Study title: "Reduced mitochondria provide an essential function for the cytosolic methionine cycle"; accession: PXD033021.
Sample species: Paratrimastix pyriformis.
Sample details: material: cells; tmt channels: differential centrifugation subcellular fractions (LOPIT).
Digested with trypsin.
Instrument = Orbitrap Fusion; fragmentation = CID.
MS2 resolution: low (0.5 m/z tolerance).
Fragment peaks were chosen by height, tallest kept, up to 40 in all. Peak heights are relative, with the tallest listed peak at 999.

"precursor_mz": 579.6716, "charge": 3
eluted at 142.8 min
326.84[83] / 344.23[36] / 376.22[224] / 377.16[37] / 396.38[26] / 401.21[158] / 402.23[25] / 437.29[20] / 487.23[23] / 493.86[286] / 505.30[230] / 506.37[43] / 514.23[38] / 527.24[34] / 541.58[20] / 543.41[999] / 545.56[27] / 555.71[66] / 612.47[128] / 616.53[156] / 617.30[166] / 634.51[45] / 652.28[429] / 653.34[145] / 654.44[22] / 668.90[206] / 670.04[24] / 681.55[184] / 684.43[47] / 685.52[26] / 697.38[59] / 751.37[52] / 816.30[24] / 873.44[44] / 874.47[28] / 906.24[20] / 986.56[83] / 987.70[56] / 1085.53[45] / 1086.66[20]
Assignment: [+229.1629]-AWESLGLVFEK[+229.1629] - high
Modified residues: a TMT 6/10/11-plex tag on the N-terminus and a TMT 6/10/11-plex tag on K11; Matched intensity: 69%; Cleavages seen: 6 of 10; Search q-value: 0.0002; Protein match: Tetratricopeptide repeat protein 21B (PAPYR_7766, A0ABQ8UCD6); Position in protein: 159-169; Order not fixed by the main ion series: A1-L5
Annotation:
326.84 → y3^2+
376.22 → y1
377.16 → y1 isotope
437.29 → b6^2+
493.86 → b7^2+
505.30 → y2
506.37 → y2 isotope
543.41 → b8^2+
652.28 → y3
653.34 → y3 isotope
681.55 → b10^2+
751.37 → y4
816.30 → b5
873.44 → b6
874.47 → b6 isotope
986.56 → b7
987.70 → b7 isotope
1085.53 → b8
1086.66 → b8 isotope